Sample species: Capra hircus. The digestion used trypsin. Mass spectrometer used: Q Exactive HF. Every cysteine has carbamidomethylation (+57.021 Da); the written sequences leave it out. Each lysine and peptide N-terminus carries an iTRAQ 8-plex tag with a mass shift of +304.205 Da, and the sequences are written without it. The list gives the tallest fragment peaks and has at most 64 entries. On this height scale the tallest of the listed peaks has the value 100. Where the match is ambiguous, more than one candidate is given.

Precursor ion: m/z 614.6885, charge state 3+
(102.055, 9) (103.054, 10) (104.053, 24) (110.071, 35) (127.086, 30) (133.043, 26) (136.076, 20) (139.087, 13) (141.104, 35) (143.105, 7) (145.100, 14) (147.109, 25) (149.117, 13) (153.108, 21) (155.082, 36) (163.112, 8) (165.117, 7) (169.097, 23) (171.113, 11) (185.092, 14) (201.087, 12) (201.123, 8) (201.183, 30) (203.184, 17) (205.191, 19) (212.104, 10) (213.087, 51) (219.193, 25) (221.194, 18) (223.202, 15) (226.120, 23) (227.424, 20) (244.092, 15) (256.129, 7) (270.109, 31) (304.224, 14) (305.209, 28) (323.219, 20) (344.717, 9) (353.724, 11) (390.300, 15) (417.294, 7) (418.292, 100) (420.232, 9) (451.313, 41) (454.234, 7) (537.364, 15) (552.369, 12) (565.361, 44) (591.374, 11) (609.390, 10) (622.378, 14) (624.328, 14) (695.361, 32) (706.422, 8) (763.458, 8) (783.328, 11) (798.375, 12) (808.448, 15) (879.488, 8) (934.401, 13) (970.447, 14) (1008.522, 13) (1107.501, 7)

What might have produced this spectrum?
DFGAIAEVIGNK
Certainty: confident

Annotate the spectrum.
mz,ion
102.06,imm E
305.21,tag ion
420.23,b1
451.31,y1
565.36,y2
622.38,y3
624.33,b3
695.36,b4
808.45,b5
879.49,b6
1008.52,b7

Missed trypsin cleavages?
No site was missed.

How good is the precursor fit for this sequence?
The theoretical m/z is 614.6909, which gives an error of -3.9 ppm.

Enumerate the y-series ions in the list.
y1, y2 and y3.